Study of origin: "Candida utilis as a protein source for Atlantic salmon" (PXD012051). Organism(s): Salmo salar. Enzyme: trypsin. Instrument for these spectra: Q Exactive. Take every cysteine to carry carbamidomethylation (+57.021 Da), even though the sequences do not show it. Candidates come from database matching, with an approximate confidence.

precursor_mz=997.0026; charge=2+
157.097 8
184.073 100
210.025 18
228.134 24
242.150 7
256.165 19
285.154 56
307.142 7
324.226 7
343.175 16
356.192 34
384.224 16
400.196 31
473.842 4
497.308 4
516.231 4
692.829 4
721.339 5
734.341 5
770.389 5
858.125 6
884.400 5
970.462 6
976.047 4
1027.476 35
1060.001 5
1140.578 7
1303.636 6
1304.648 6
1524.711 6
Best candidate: [+43.0058]-AIGALPLLMGEYWIDCK (40%)
Observed mass: 1991.991 Da
Interpreted peaks:
y2 307.14
y5 721.34
y6 884.40
y12 1524.71
b2 228.13
b3 285.15
b4 356.19
internal-IGA 242.15
internal-LPL 324.23